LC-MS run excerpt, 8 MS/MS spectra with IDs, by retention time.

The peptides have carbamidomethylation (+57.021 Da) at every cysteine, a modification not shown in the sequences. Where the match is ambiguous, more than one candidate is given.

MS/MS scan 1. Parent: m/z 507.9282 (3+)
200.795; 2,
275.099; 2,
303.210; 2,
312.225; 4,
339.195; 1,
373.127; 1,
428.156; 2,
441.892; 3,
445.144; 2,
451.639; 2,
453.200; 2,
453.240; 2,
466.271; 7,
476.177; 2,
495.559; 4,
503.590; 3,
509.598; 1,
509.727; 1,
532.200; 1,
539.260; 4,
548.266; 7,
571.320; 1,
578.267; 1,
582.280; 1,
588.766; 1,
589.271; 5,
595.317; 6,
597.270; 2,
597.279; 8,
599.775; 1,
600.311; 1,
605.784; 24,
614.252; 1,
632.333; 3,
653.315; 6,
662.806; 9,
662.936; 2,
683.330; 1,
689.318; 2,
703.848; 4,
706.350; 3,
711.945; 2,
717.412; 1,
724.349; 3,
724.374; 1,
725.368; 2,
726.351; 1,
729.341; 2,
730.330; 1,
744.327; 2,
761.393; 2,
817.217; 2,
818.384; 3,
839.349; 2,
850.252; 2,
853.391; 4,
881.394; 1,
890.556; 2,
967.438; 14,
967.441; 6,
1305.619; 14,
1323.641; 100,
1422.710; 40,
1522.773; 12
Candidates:
- VVIDKNEEEYRK | 99%
Peak identities: y2 at 303.210; y3 at 466.271; y4 at 595.317; y5 at 724.349; y6 at 853.391; y7 at 967.441; y8(2+) at 548.266; y9(2+) at 605.784; y10 at 1323.641; y11 at 1422.710; b3 at 312.225; y5-18 at 706.350; y8-18(2+) at 539.260; y9-17(2+) at 597.279; y10-18 at 1305.619; y10-18(2+) at 653.315; precursor(2+) at 761.393

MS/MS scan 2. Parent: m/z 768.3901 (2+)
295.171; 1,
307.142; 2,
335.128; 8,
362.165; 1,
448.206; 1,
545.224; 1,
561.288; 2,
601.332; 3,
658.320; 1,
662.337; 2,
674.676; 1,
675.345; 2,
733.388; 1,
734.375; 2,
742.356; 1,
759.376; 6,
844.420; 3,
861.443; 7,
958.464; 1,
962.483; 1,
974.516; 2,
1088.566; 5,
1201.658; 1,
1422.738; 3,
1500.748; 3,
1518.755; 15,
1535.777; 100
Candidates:
- NGYLNIQATREEK | 99%
Peak identities: y4 at 561.288; y5 at 662.337; y6 at 733.388; y7 at 861.443; y8 at 974.516; y9 at 1088.566; y10 at 1201.658; y10(2+) at 601.332; b6 at 675.345; y7-17 at 844.420; b6-17 at 658.320; b9-17 at 958.464; a3 at 307.142; precursor-18(2+) at 759.376; precursor at 1535.777

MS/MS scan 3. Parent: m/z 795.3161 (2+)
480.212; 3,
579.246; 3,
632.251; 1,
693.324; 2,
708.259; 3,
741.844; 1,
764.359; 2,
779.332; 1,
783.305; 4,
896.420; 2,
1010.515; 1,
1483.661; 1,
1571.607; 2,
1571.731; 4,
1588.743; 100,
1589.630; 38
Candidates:
- YYDEHVTDTMCR | 90%
Peak identities: y6 at 783.305; y10(2+) at 632.251; b5 at 708.259; precursor at 1589.630

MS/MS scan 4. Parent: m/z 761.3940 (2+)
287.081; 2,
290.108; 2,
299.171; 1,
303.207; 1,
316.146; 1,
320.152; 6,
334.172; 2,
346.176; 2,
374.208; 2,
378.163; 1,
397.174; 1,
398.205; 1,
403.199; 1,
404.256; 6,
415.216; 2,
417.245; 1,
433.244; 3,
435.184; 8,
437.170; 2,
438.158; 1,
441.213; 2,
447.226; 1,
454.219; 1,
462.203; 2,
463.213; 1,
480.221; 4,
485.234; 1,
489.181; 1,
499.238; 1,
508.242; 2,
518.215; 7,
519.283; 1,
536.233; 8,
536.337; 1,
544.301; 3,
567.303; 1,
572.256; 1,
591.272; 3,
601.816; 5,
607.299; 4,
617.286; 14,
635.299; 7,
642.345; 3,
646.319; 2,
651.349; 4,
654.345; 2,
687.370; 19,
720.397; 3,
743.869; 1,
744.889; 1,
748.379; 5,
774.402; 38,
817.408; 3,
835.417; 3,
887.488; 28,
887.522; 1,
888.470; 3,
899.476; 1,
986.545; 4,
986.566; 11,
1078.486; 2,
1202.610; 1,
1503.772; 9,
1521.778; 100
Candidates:
- GYVDTVISPADTRK | 99%
Peak identities: y2 at 303.207; y3 at 404.256; y4 at 519.283; y6 at 687.370; y7 at 774.402; y8 at 887.488; y9 at 986.566; y10(2+) at 544.301; y11 at 1202.610; y11(2+) at 601.816; y12(2+) at 651.349; b3 at 320.152; b4 at 435.184; b5 at 536.233; b6 at 635.299; b7 at 748.379; b8 at 835.417; y12-18(2+) at 642.345; b5-18 at 518.215; b6-18 at 617.286; b8-18 at 817.408; a6 at 607.299; precursor at 1521.778; internal VDT at 316.146; internal YVD at 378.163; internal VDTV at 415.216

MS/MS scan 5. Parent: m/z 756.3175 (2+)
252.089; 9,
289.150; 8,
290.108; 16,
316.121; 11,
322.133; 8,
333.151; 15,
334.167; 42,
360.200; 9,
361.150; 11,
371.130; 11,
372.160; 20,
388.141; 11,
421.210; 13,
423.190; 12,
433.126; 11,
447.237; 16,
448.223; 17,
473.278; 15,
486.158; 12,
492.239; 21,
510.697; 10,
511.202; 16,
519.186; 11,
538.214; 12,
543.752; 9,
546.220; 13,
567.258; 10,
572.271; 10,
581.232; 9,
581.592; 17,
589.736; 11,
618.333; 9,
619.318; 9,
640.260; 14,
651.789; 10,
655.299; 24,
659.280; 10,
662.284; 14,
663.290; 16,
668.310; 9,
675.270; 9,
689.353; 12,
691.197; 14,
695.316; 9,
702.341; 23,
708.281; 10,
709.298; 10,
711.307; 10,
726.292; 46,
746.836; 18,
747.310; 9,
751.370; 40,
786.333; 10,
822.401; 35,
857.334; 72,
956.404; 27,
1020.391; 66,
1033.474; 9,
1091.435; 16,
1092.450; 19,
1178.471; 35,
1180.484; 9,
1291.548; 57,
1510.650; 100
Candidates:
- GYISAYMSTDM[+15.9949]EK | 99%
Peak identities: y3 at 423.190; y4 at 538.214; y6 at 726.292; y7 at 857.334; y8 at 1020.391; y8(2+) at 510.697; y9 at 1091.435; y9(2+) at 546.220; y10 at 1178.471; y10(2+) at 589.736; y11 at 1291.548; b4 at 421.210; b5 at 492.239; b6 at 655.299; b7 at 786.333; y6-18 at 708.281; y10-17(2+) at 581.232; b9-18 at 956.404; precursor-18(2+) at 747.310

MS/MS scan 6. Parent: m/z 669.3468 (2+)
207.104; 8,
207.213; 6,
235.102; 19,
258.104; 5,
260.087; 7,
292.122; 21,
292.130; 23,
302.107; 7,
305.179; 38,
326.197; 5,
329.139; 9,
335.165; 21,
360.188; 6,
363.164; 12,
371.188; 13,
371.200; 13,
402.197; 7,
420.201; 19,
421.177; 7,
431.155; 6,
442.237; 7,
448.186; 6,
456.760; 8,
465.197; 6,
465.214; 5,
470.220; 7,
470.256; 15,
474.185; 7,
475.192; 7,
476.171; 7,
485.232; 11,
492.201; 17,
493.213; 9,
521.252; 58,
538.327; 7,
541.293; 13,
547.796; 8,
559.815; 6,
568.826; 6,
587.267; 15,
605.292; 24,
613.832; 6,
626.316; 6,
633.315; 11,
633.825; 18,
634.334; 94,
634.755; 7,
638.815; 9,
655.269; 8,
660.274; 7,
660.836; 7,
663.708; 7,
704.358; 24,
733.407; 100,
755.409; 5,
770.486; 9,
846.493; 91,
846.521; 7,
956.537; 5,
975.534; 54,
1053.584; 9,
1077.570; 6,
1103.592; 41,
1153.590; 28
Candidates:
- AYGAEIVLTDGTK | 99%
Peak identities: y3 at 305.179; y4 at 420.201; y5 at 521.252; y6 at 634.334; y7 at 733.407; y8 at 846.493; y9 at 975.534; y11 at 1103.592; y12(2+) at 633.825; b3 at 292.130; b4 at 363.164; b5 at 492.201; b6 at 605.292; b7 at 704.358; y4-18 at 402.197; precursor-17(2+) at 660.836; internal GAEI at 371.188

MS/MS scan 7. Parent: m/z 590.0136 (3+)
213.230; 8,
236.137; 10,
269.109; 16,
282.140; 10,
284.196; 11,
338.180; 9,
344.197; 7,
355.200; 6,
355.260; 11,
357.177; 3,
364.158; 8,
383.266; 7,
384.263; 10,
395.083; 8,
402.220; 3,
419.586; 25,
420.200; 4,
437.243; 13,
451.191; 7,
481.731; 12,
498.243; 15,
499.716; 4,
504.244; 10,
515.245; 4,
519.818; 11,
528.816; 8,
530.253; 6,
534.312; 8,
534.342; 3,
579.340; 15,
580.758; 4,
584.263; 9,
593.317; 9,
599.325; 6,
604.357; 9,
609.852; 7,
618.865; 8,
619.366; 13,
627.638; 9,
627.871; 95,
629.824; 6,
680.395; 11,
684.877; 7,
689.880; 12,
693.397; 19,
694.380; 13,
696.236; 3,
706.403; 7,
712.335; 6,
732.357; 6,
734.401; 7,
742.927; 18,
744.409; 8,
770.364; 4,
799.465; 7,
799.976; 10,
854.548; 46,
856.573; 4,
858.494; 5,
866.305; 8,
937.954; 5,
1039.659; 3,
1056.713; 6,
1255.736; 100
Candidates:
- AVIVMPTTTPLIKVER | 90%
Peak identities: y7 at 854.548; y9(2+) at 528.816; y10(2+) at 579.340; y11(2+) at 627.871; y12(2+) at 693.397; y13(2+) at 742.927; y14(2+) at 799.465; b3 at 284.196; b4 at 383.266; y9-18(2+) at 519.818; y11-18(2+) at 618.865; y11-17(2+) at 619.366; y12-17(2+) at 684.877; internal IVM at 344.197

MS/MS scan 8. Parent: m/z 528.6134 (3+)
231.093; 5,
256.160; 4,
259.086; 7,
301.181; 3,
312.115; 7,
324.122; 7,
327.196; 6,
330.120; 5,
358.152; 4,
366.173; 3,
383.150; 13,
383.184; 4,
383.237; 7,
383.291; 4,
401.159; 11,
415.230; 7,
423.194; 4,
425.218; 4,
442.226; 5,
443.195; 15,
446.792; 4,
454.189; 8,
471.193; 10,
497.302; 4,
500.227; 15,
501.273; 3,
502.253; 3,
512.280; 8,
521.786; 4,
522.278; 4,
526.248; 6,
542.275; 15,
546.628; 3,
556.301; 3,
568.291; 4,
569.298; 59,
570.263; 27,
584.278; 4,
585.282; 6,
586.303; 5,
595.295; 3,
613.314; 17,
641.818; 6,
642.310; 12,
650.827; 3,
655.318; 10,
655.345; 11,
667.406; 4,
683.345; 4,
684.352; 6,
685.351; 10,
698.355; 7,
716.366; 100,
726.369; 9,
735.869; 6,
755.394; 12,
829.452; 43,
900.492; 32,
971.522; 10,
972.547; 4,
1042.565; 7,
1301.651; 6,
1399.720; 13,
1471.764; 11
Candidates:
- LAVEEAAALFGEHVK | 99%
Peak identities: y3 at 383.237; y4 at 512.280; y5 at 569.298; y6 at 716.366; y7 at 829.452; y7(2+) at 415.230; y8 at 900.492; y9 at 971.522; y10 at 1042.565; y10(2+) at 521.786; y11(2+) at 586.303; y12(2+) at 650.827; y13 at 1399.720; y14(2+) at 735.869; b5 at 542.275; b6 at 613.314; b7 at 684.352; b8 at 755.394; y6-18 at 698.355; y8-17(2+) at 442.226; y12-18(2+) at 641.818; y12-17(2+) at 642.310; b6-18 at 595.295; internal EHV at 366.173; internal GEHV at 423.194; internal FGEH at 471.193

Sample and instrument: Protease for the digest: trypsin.